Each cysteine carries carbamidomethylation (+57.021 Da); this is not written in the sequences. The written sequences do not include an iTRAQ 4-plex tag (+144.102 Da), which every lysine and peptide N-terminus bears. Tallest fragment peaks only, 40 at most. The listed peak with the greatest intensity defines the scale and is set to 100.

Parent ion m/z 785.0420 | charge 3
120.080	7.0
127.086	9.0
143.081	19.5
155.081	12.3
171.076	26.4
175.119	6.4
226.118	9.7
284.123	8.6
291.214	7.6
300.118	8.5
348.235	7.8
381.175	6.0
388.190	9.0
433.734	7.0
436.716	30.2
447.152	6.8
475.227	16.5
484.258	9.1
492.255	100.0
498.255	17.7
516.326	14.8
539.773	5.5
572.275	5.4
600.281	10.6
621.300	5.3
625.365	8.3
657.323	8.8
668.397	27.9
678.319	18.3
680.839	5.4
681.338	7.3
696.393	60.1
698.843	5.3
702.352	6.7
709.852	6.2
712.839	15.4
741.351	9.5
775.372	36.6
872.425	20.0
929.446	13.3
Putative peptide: RGPP[Oxidation]GAP[Oxidation]GEM[Oxidation]GPQGPPGEP[Oxidation]GFR (likely, 65%)
Precursor neutral mass: 2352.104 Da
Annotated peaks: F immonium 120.080; internal-GP-CO 127.086; internal-P[Oxidation]G-CO 143.081; internal-GP 155.081; internal-P[Oxidation]G 171.076; y1 175.119; internal-PQ 226.118; internal-PGE 284.123; internal-P[Oxidation]GE 300.118; internal-PPGE 381.175; y7²⁺ 388.190; b8²⁺ 433.734; y8²⁺ 436.716; internal-P[Oxidation]GEM[Oxidation] 447.152; y4-NH3 475.227; y4 492.255; b9²⁺ 498.255; b11²⁺ 600.281; y5 621.300; a6 668.397; y6 678.319; b6 696.393; b13²⁺ 712.839; b14²⁺ 741.351; y7 775.372; y8 872.425; y9 929.446

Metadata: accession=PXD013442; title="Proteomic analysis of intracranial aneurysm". The analysed material came from Homo sapiens. Sample details: material: brain vessel tissue; groups in itraq mix: control and three intracranial aneurysm subgroups (pooled). Digestion of the proteins employed trypsin. Setup: LTQ Orbitrap, HCD.